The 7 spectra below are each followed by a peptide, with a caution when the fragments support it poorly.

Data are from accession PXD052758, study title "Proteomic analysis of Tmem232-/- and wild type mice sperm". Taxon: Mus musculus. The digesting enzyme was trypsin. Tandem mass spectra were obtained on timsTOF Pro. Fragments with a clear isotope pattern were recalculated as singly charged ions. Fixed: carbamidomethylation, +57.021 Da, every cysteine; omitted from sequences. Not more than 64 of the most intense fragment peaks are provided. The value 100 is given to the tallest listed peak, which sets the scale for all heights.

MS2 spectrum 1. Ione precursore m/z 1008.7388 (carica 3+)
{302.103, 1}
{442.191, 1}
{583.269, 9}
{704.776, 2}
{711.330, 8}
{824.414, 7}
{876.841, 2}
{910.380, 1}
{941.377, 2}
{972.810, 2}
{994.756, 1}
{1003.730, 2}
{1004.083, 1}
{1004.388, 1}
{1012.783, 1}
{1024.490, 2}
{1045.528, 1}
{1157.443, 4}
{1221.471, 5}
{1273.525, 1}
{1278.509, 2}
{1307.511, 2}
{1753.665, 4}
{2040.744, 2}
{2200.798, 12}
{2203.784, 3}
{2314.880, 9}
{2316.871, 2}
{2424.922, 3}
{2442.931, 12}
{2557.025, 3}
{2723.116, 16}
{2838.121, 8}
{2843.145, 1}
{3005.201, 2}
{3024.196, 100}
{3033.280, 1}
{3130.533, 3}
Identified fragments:
302.103: b3
583.269: b6
704.776: y12++
711.330: b7
824.414: b8
876.841: y15++
1157.443: y19++
1221.471: y20++
1307.511: y11
2040.744: y17
2200.798: y18
2424.922: y20-NH3
2723.116: y23
2838.121: y24
3024.196: precursor
Candidate: GEDPALQICCQPSCTPHPVCCHCPGS (fairly high)

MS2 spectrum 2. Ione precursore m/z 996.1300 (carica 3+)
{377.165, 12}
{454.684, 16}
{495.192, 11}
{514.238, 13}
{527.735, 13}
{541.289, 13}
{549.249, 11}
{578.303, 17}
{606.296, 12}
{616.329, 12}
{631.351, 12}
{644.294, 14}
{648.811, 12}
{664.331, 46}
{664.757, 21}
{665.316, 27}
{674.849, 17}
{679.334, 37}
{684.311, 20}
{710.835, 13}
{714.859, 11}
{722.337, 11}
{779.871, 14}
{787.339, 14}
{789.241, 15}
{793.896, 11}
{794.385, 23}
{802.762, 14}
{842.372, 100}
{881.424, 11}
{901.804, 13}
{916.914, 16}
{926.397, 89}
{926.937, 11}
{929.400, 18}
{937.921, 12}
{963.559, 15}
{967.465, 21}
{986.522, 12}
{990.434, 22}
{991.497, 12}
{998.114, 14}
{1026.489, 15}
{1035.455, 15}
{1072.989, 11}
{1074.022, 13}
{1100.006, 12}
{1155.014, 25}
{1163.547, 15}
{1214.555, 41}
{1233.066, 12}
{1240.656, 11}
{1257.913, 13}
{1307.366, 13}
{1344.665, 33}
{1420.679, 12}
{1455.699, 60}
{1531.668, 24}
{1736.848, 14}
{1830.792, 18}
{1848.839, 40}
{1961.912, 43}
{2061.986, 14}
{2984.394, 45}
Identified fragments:
377.165: b8-H2O++
578.303: y5
664.331: b13++
679.334: y6
684.311: b7
842.372: b9
926.397: y8
1072.989: y18++
1100.006: y19-NH3++
1214.555: b12
1455.699: b14
1531.668: y13
1830.792: b17-H2O
1848.839: b17
1961.912: b18
Candidate: SRGPN[+0.9840]GNSAPFQLQMFDIVCSTSWASK (medium); else SRGPNGN[+0.9840]SAPFQLQMFDIVCSTSWASK (very low)

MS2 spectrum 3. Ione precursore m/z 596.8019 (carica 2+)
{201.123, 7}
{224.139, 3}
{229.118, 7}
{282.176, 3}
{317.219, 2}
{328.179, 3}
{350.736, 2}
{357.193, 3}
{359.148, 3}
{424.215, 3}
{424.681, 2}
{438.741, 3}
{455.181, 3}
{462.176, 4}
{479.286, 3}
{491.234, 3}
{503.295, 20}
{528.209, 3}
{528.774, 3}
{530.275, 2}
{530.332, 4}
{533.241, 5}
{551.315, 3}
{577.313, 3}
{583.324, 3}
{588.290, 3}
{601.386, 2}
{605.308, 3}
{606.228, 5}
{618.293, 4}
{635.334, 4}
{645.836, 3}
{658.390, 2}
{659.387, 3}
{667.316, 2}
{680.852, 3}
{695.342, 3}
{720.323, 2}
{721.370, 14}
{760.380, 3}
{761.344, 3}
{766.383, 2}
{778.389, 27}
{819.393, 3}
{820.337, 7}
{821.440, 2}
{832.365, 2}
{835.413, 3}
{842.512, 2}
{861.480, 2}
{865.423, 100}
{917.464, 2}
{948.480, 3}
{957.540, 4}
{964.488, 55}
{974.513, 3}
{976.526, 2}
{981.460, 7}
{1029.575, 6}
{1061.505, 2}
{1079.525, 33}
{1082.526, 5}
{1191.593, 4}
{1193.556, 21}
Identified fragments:
201.123: a2
229.118: b2
317.219: y3
357.193: WGI internal
424.215: y8-H2O++
462.176: GSMW internal
503.295: y4
588.290: precursor-NH3++
721.370: y6
760.380: y7-H2O
778.389: y7
865.423: y8
964.488: y9
1061.505: y10-H2O
1079.525: y10
Candidate: IDVSGSMWGIK (high)

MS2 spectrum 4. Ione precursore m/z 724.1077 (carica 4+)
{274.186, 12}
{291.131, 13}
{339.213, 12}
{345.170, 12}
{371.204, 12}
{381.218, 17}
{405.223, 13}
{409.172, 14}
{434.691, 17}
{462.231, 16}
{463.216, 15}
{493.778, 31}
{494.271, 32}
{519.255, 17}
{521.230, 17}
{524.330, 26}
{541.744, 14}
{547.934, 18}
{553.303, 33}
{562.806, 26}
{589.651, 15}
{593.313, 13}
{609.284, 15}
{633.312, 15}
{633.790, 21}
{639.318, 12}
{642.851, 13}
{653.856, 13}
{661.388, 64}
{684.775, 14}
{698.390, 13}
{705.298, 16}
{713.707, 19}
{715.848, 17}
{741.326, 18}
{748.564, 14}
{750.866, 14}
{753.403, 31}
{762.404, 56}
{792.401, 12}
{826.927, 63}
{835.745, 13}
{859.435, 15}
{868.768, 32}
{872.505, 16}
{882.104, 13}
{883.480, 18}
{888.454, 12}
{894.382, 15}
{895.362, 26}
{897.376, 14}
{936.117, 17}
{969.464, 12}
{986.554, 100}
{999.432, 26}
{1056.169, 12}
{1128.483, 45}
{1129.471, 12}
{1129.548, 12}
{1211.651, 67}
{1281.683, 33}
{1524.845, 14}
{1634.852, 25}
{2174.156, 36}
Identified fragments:
274.186: y2
405.223: GPIH internal
493.778: y8++
524.330: y4
553.303: y9-H2O++
639.318: b6
661.388: y5
741.326: b13-H2O++
753.403: y13-H2O++
762.404: y13++
826.927: y14++
835.745: y21+++
883.480: y15++
936.117: y24+++
986.554: y8
999.432: b9
1128.483: b10
1281.683: y11
1634.852: y14-H2O
Candidate: SFGPIHNDMELEELASHPLDHHLVR (high)

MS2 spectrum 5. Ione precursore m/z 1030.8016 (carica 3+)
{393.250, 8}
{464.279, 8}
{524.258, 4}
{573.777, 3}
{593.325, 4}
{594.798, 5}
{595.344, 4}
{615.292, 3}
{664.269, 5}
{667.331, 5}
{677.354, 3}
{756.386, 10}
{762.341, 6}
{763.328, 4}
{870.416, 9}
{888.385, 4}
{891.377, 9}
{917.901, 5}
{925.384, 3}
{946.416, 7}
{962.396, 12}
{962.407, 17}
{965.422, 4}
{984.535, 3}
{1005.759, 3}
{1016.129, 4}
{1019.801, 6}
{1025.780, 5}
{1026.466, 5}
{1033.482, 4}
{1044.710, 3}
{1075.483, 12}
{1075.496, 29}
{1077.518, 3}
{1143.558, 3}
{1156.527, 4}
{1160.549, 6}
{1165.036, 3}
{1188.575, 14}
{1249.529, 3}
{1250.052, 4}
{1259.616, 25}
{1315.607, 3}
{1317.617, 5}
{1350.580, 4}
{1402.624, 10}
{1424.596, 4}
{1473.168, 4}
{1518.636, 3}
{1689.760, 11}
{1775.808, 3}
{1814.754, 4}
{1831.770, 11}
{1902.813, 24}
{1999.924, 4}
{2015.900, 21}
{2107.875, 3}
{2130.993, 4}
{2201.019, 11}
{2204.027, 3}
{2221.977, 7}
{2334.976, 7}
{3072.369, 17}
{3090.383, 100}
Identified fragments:
393.250: y3
464.279: y4
593.325: y5
594.798: b10++
756.386: y6
762.341: b6
891.377: b7
962.407: b8
965.422: b18-H2O++
1075.496: b9
1143.558: y9
1156.527: y21-NH3++
1165.036: y21++
1188.575: b10
1249.529: b22++
1259.616: b11
1315.607: y11
1402.624: y12
1775.808: b16
1814.754: y16-NH3
1831.770: y16
1902.813: y17
2015.900: y18
2107.875: b19
2334.976: b21
3090.383: precursor
Candidate: M[+15.9949]KEEEVEALLAGQEDSN[+0.9840]GCINYEAFVK (fairly high)

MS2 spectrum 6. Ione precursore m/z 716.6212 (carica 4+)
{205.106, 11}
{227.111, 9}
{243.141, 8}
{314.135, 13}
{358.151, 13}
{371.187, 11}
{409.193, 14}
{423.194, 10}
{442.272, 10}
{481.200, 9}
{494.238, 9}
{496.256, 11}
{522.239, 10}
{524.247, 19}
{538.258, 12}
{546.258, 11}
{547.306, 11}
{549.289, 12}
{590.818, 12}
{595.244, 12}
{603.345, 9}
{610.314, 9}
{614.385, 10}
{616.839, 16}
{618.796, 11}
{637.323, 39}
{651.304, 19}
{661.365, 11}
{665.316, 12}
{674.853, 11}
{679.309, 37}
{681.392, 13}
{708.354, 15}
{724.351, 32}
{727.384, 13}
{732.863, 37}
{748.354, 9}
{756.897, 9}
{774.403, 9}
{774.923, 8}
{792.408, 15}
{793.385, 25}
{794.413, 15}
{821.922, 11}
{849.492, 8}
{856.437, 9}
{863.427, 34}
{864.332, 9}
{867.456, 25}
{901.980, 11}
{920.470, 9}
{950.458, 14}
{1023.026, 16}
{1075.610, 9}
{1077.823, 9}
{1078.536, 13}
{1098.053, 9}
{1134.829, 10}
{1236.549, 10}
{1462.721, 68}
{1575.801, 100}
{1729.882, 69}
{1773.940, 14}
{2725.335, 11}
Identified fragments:
227.111: y2
243.141: b5++
371.187: ADAL internal
423.194: GHLD internal
481.200: HLDD internal
616.839: b13++
679.309: y6
774.403: y7-H2O
792.408: y7
856.437: b18-H2O++
863.427: y8
950.458: y9
1098.053: y22++
1462.721: b15
1575.801: b16
1729.882: b18
Candidate: KVADALANAAGHLDDLPGALSALSDLHAH (fairly high)

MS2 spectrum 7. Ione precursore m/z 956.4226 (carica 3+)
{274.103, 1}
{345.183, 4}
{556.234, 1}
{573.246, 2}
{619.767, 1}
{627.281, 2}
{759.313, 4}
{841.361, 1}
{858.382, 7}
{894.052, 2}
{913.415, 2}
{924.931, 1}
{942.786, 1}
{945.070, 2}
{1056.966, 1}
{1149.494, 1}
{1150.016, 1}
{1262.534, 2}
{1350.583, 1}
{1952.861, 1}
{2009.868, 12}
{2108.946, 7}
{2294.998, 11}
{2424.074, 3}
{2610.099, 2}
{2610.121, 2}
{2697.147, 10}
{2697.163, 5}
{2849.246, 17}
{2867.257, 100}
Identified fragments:
274.103: SGE internal
345.183: y3
573.246: b6
627.281: y12++
759.313: b8
858.382: b9
1952.861: y19
2009.868: y20
2108.946: y21
2294.998: y23
2424.074: y24
2610.121: y26
2697.147: y27
2867.257: precursor
Candidate: GLSGEEGEVGEDGLDGLDGEQGDHGIP[+15.9949]GR (very low)